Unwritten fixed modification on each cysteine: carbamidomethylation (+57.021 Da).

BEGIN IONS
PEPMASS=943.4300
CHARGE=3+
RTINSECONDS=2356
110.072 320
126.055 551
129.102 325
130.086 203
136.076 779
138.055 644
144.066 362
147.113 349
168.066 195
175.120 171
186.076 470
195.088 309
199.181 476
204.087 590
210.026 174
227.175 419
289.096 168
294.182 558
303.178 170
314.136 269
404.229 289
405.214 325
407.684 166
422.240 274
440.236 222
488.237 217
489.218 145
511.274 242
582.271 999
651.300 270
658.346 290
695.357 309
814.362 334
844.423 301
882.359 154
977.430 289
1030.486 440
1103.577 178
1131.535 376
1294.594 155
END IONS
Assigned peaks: y1 +R (175.120), y2 +Q (303.178), y3 +H (440.236), y4 +A (511.274), y5 +F (658.346), y6 +W (844.423), y8 +GE (1030.486), y9 +T (1131.535), y10 +Y (1294.594), b2 +HG (195.088), b5 +HGV (488.237), b6 +Y (651.300), b7 +Y (814.362), b7++ (407.684), b8 +Y (977.430), b8++ (489.218), b3-H2O (314.136), imm H (110.072), imm Y (136.076)
Shortlist:
* HGHGVYYYINNDTYTGEWFAHQR (confidence 0.99)
Molecular formula: C130H170N36O37 | Theoretical neutral mass: 2827.2528 Da | Mass error: +5.4 ppm | Explained intensity: 41% | Bond coverage: 14 of 22 | Protein match: Radial spoke head 1 homolog (RSPH1, Q8WYR4) | Location: 100-122 | Protein's organism: Homo sapiens | Order taken from the database: H1-G2, H3-V5, I9-T13, G16-E17

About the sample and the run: Source organism: Homo sapiens. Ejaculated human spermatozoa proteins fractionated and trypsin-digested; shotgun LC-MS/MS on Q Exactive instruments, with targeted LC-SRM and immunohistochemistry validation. Sample details: material: ejaculated spermatozoa. The peptides result from digestion with trypsin. The spectra were recorded with HCD fragmentation.